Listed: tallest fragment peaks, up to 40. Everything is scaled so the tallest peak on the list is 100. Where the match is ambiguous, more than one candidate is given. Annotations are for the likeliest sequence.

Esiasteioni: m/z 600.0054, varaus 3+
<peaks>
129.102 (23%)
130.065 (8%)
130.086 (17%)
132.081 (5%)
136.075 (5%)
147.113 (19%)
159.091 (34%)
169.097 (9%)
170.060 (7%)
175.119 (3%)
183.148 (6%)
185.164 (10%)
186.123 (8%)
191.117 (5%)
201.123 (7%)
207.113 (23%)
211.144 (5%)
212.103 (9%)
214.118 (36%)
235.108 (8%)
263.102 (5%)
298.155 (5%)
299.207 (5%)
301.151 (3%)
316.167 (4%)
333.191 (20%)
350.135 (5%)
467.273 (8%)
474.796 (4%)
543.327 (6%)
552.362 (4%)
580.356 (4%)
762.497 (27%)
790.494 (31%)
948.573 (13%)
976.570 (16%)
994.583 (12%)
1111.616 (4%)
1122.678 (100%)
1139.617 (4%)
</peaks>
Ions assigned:
| m/z | ion |
|---|---|
| 129.102 | y1-H2O |
| 130.086 | y1-NH3 |
| 147.113 | y1 |
| 159.091 | imm. W |
| 183.148 | int LP-CO |
| 186.123 | a3 |
| 201.123 | int IS |
| 207.113 | int SF-CO |
| 211.144 | int LP |
| 212.103 | int PN |
| 214.118 | b3 |
| 235.108 | int SF |
| 263.102 | int FD |
| 316.167 | y2-NH3 |
| 333.191 | y2 |
| 350.135 | int SFD |
| 467.273 | int PNVR |
| 543.327 | y4 |
| 580.356 | int PNVRL |
| 1122.678 | y9 |
Suggested sequence: GGVISFDPNVRLPLWK
Certainty: 90%
PTMs: none | Calculated mass: 1796.9937 Da | Precursor error: +0.4 ppm | Protein match: PfkB carbohydrate kinase family protein (BG04_3460, A0A0B6AK37) | Position in protein: 158-173 | Taxon: Priestia megaterium | Order not shown by the fragments: G1-V3, I4-D7, P8-L12, P13-L14

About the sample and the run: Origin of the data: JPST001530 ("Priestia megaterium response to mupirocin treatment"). Derived from Priestia megaterium NBRC 15308 = ATCC 14581. The sample: strain: NBRC 15308 (ATCC 14581). Protease: trypsin. Note that the instrument was Q Exactive.